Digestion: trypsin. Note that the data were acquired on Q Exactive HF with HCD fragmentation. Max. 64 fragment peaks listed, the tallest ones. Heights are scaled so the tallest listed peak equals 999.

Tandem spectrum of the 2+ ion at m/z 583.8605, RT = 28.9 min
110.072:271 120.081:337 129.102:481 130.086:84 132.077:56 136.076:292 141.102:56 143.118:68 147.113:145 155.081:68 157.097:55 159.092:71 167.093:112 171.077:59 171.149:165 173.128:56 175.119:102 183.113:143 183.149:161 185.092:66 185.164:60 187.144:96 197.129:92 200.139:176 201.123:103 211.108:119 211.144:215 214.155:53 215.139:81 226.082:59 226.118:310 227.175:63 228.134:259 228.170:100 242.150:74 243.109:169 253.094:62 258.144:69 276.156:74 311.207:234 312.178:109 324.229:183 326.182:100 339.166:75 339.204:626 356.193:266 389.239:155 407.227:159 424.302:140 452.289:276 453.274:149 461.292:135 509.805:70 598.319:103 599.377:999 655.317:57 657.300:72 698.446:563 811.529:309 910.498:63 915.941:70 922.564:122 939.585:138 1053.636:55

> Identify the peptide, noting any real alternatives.
INQIVPLLEK
Chance of being right: 99%

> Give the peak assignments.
{"129.102": "y1-H2O", "130.086": "y1-NH3", "147.113": "y1", "200.139": "a2", "211.108": "b2-NH3", "228.134": "b2", "258.144": "y2-H2O", "276.156": "y2", "324.229": "internal PLL", "339.166": "b3-NH3", "356.193": "b3", "389.239": "y3", "453.274": "internal PLLE", "461.292": "y8-H2O++", "599.377": "y5", "698.446": "y6", "811.529": "y7", "922.564": "y8-NH3", "939.585": "y8", "1053.636": "y9"}

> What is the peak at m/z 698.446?
m/z 698.446 corresponds to y6, i.e. the last 6 residues (VPLLEK), charge 1+.

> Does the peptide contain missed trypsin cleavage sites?
None were missed.